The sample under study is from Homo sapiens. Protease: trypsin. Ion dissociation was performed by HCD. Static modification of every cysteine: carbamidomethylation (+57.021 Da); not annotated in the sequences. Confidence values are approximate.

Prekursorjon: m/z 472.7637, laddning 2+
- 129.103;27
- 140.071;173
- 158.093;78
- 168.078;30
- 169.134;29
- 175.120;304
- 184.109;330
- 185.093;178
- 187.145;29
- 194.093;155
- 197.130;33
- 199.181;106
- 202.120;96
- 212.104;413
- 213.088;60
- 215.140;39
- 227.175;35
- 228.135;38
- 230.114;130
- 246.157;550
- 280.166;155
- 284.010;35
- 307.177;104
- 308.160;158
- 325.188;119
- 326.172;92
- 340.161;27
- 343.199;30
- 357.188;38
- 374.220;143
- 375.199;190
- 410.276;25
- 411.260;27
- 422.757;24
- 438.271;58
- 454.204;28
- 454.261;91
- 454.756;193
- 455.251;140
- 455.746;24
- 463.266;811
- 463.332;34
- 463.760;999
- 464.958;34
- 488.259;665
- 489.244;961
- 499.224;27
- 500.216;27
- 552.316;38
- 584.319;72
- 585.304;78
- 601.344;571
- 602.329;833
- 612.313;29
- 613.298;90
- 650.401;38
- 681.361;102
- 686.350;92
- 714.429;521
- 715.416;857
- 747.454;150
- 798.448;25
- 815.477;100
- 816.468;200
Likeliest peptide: QTLLNQ(+0.98)AR (fairly high)
Modifications: deamidation on Q6
Precursor mass error: +4.4 ppm
Cleavages seen: 7 of 7
Source protein: PWWP domain-containing DNA repair factor 3A (PWWP3A, Q2TAK8)
Position in protein: 471-478
Taxon: Homo sapiens
Order not shown by the fragments: none
Peak assignments: y1 = 175.120 | y2 = 246.157 | y3 = 375.199 | y4 = 489.244 | y5 = 602.329 | y6 = 715.416 | y7 = 816.468 | b2 = 230.114 | b3 = 343.199 | y1-NH3 = 158.093 | y3-H2O = 357.188 | y5-NH3 = 585.304 | y7-H2O = 798.448 | b2-H2O = 212.104 | b2-NH3 = 213.088 | b3-H2O = 325.188 | b3-NH3 = 326.172 | b4-H2O = 438.271 | b5-H2O = 552.316 | b6-H2O = 681.361 | a2 = 202.120 | precursor-H2O²⁺ = 463.760 | internal TL-CO = 187.145 | internal TL-H2O = 197.130 | internal LL-CO = 199.181 | internal TL = 215.140 | internal LL = 227.175 | internal LN = 228.135